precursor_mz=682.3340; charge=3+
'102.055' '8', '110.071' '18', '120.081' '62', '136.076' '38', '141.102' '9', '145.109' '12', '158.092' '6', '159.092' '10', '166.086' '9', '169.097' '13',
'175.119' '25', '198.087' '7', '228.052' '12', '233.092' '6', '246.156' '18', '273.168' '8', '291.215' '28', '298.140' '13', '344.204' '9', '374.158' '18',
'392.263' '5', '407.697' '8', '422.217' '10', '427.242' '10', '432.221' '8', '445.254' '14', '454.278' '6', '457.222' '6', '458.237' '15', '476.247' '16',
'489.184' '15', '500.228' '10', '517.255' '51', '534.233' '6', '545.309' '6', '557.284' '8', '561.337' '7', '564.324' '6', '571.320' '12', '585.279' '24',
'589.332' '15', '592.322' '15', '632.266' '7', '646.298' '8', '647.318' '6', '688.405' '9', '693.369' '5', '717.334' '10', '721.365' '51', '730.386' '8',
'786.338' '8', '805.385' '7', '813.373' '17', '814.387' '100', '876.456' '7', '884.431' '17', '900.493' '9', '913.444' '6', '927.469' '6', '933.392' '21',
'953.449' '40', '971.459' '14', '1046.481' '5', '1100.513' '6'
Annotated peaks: y(1) (175.119), y(5) (517.255), y(6) (646.298), y(7) (717.334), y(8) (814.387), y(8) 2+ (407.697), y(9) (927.469), b(1) (273.168), b(2) (344.204), b(3) (445.254), b(4) (592.322), b(5) (721.365), b(6) (884.431), b(7) (971.459), y(1)-NH3 (158.092), y(5)-NH3 (500.228), b(3)-H2O (427.242), b(7)-H2O (953.449), b(8)-H2O (1100.513), a(4) (564.324), a(5) (693.369), internal PA-CO (141.102), internal PA (169.097), internal PAE (298.140), imm. E (102.055), imm. F (120.081), imm. Y (136.076), whole tag (145.109)
Leading candidate: (itraq4)-QATFEYSFIPAEPMGGR [0.99]
Mods: an iTRAQ 4-plex tag on the N-terminus | Monoisotopic mass: 2043.9846 Da | Matched intensity: 59% | Protein: Translocon-associated protein subunit alpha (Ssr1, Q9CY50) | Protein's organism: Mus musculus | Neutral mass: 2043.980 Da | Residues whose order the peaks leave open: P13-G16

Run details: Sample: Mus musculus. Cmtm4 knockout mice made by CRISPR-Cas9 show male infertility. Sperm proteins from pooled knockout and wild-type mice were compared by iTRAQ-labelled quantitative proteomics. Conditions of this sample: material: sperm; itraq mix: Cmtm4 knockout and wild type. The digestion used trypsin. Acquired on Q Exactive.